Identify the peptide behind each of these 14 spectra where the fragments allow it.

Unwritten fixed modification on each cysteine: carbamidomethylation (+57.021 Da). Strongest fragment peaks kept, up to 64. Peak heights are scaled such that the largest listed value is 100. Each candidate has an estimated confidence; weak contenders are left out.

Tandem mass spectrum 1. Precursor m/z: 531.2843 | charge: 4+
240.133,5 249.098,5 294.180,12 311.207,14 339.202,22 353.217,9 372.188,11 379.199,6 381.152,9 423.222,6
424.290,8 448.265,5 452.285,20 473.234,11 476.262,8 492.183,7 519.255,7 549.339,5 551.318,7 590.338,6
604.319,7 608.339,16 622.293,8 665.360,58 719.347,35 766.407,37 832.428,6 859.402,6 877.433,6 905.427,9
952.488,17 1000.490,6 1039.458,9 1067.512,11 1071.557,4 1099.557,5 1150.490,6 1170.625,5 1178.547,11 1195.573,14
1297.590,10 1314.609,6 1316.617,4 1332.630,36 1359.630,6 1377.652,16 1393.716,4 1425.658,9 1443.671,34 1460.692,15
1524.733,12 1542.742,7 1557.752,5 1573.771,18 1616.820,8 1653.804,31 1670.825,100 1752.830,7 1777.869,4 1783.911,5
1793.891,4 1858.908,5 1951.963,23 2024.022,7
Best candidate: no reliable match

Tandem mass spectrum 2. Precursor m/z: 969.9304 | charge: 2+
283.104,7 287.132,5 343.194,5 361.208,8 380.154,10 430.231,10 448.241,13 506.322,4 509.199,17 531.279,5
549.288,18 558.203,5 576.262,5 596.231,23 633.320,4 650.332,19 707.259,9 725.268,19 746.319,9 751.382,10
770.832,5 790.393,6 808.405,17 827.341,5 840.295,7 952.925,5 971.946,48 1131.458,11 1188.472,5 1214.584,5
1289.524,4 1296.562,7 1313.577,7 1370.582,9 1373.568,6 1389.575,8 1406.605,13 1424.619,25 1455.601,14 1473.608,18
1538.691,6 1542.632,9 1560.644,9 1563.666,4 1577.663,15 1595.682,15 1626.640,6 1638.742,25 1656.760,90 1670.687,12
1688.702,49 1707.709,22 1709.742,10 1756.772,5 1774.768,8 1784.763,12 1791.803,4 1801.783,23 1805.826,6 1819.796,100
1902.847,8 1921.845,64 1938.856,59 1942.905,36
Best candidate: unidentified

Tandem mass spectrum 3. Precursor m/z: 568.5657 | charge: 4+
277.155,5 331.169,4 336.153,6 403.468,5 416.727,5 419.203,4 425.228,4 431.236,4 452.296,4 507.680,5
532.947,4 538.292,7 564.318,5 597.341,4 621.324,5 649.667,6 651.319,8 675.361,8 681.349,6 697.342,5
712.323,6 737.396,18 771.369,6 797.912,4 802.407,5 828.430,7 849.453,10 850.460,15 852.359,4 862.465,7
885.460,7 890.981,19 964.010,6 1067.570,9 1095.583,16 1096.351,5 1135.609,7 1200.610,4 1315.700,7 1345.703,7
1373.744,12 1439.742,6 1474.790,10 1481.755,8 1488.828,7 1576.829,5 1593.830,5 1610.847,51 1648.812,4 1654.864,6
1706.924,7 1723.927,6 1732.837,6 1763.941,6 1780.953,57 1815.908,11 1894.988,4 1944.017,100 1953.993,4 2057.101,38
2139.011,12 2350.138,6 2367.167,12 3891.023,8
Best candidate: not identified

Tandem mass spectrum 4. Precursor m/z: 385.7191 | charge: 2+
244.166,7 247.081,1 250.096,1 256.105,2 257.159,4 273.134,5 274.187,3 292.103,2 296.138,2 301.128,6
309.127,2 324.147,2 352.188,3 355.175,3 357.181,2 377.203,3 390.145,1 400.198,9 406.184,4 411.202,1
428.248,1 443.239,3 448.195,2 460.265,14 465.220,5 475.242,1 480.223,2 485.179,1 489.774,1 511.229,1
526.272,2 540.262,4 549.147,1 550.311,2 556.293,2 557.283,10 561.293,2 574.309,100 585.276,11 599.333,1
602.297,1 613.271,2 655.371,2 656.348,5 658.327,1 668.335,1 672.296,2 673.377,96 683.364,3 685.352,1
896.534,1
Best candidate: no peptide assigned

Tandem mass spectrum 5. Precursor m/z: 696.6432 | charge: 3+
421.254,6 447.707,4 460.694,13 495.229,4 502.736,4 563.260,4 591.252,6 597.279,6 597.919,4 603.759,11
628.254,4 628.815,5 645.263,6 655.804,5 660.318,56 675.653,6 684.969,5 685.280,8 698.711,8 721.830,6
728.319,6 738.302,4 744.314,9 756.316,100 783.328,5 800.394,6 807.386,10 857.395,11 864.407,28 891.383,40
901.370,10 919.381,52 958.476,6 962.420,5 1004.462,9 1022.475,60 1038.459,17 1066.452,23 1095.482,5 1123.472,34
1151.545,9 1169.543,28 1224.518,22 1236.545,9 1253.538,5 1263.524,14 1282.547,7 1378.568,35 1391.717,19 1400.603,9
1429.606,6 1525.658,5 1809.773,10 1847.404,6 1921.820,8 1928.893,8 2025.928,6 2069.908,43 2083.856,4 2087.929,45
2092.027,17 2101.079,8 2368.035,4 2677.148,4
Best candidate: not identified

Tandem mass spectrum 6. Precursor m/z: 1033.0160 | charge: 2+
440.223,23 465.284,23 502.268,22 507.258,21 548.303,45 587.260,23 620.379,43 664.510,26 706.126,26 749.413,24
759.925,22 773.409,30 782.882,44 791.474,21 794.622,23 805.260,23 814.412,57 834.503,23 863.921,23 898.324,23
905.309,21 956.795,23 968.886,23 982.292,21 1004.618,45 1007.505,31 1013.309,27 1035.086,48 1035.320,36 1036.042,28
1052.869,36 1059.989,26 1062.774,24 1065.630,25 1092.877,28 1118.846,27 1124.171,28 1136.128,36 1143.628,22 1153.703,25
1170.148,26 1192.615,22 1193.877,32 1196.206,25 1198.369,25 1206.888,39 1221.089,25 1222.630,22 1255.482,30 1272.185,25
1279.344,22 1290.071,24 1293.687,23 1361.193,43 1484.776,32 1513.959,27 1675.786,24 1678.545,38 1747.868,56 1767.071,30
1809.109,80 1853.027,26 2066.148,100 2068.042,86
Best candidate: no reliable match

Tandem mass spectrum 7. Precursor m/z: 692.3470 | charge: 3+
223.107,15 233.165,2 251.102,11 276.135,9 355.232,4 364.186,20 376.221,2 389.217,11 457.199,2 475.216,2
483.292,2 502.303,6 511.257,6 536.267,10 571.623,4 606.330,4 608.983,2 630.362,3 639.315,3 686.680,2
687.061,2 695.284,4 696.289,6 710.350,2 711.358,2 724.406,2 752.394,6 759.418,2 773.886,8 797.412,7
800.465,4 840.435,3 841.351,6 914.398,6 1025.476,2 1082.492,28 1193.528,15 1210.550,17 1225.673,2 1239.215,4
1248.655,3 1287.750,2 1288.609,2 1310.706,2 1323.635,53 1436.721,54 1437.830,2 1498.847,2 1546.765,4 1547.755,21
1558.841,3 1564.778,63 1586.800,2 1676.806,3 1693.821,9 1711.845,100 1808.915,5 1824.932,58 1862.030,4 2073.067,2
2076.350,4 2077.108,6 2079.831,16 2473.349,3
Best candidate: not identified

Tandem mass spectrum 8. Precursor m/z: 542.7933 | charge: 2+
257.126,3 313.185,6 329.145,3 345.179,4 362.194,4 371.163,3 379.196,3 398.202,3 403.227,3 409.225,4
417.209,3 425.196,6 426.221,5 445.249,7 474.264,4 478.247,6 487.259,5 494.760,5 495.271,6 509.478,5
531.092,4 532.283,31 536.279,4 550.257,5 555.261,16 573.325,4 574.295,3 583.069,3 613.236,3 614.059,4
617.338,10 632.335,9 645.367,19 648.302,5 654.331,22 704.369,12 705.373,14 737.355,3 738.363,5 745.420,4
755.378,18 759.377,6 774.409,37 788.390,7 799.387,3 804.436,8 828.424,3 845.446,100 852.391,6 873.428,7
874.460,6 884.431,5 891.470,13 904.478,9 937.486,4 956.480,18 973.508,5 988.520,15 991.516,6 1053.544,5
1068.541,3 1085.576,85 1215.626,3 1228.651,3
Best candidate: unknown

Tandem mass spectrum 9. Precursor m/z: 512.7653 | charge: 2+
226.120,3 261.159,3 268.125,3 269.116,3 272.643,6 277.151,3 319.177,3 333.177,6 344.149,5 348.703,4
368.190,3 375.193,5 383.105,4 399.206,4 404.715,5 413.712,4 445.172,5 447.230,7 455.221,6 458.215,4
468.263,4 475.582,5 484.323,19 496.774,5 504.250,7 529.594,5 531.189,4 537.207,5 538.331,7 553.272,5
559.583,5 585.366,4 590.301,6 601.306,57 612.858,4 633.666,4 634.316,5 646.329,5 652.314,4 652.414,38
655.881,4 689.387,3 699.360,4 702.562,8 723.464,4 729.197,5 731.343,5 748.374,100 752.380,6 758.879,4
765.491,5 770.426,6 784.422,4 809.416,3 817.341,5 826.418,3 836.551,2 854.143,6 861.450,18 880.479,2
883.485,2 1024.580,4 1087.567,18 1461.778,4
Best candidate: YLFGPQGSR (prob. 0.95)
Molecular formula: C47H69N13O13
Cleavages seen: 6 of 8
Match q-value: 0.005
Explained peaks: int PQ = 226.120; int LF = 261.159; y5 2+ = 272.643; b2 = 277.151; y3 = 319.177; y4 = 447.230; precursor-NH3 2+ = 504.250; y6 = 601.306; y7-NH3 = 731.343; y7 = 748.374; y8 = 861.450

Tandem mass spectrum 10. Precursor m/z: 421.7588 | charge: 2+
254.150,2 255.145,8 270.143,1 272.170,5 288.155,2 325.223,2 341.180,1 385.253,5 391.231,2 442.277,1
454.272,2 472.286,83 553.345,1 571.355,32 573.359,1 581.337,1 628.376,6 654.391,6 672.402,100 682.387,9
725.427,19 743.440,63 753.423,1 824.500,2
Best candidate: VATVSLPR (prob. 0.95)
Molecular formula: C37H67N11O11
Cleavages seen: 5 of 7
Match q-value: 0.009
Explained peaks: b3-H2O = 254.150; y2-NH3 = 255.145; int TVS-H2O = 270.143; y2 = 272.170; int TVS = 288.155; y3 = 385.253; y4-H2O = 454.272; y4 = 472.286; y6-H2O = 654.391; y6 = 672.402; y7-H2O = 725.427; y7 = 743.440

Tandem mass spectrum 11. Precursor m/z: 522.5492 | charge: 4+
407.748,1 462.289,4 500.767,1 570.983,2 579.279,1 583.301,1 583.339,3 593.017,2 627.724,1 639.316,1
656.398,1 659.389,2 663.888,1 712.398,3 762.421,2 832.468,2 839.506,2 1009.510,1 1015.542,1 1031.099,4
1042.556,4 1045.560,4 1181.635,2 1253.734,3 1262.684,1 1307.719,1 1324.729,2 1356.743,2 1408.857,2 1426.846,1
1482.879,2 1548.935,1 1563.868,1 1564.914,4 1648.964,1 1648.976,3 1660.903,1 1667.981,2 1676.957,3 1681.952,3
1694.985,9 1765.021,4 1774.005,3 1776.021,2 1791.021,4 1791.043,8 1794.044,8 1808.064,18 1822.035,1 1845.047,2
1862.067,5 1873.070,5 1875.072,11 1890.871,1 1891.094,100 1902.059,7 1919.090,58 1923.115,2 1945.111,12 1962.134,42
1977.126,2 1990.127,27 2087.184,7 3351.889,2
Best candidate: no peptide assigned

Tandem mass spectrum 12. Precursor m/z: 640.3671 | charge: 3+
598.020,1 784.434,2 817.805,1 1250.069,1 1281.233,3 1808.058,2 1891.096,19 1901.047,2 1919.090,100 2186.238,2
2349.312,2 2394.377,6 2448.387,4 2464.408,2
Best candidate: none found

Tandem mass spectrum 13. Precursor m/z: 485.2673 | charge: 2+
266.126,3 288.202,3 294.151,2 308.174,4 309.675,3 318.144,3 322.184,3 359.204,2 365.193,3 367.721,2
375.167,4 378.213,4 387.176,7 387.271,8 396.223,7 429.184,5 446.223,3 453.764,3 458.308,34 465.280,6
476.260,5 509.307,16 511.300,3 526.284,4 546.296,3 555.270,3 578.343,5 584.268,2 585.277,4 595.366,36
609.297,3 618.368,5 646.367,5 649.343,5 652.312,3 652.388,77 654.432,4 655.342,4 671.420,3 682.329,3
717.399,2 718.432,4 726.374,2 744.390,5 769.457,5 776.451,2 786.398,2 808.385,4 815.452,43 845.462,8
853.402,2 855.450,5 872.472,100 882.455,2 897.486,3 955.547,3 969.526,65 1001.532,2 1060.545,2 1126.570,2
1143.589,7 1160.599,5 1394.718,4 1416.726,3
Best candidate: not identified

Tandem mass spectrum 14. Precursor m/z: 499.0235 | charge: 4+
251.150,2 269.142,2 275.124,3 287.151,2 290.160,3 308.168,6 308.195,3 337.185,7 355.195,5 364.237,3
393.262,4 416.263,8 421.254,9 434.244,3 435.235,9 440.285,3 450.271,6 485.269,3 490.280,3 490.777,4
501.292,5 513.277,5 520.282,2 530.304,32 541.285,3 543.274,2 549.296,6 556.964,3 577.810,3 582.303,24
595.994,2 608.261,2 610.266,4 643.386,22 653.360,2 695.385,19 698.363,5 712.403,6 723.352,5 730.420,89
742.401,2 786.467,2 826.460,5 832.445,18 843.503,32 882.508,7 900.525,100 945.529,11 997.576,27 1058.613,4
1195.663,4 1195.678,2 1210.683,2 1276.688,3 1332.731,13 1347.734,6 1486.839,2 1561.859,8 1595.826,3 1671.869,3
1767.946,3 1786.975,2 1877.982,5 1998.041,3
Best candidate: [+42.0106]-ESLHARLFPGLSINIQR (prob. 0.90)
Molecular formula: C89H145N27O25
Cleavages seen: 7 of 16
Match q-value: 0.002
Explained peaks: int LH = 251.150; int PGLS = 355.195; y3 = 416.263; y9-NH3 2+ = 490.777; y4-NH3 = 513.277; y4 = 530.304; y5 = 643.386; y6-H2O = 712.403; y6 = 730.420; y7 = 843.503; y8-H2O = 882.508; y8 = 900.525; y9 = 997.576

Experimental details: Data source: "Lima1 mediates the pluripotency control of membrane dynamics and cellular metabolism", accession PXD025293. The specimen is from Mus musculus. enzyme=trypsin. Instrument = timsTOF Pro. Multiply charged fragments may be listed at their singly charged m/z, since the data were charge-deconvoluted.